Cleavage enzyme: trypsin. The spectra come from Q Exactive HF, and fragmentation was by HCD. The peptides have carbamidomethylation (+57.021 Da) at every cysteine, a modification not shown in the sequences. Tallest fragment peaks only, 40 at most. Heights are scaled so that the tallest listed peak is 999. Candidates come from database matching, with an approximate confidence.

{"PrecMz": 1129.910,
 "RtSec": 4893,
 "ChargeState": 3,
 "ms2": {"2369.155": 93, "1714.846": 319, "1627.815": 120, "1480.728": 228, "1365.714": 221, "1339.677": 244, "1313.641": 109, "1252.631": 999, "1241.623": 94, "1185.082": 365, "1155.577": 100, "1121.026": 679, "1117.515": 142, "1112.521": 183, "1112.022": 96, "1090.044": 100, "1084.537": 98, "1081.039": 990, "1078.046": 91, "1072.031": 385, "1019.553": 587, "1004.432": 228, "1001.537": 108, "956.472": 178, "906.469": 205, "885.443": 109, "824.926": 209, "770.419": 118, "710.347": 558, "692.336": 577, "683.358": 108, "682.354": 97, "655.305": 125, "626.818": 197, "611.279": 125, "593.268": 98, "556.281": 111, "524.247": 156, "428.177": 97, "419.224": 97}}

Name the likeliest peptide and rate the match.
SHGLESVPVLPGSGEAGVSFDLPAQADTLHSANK, confident

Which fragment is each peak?
1252.631 (y12); 1019.553 (b10); 692.336 (b7-H2O); 710.347 (b7); 1185.082 (y24++); 1714.846 (y16); 1339.677 (y27++); 1480.728 (y14); 1365.714 (y13); 906.469 (b9); 626.818 (y12++); 956.472 (y9); 524.247 (b5); 611.279 (b6); 1627.815 (y15); 770.419 (y7); 556.281 (y5); 885.443 (y8); 683.358 (y13++); 1001.537 (b10-H2O); 1155.577 (y11); 593.268 (b6-H2O); 1084.537 (y10); 428.177 (int. PGSGE); 682.354 (a7); 419.224 (y4); 1241.623 (y25++); 2369.155 (y24)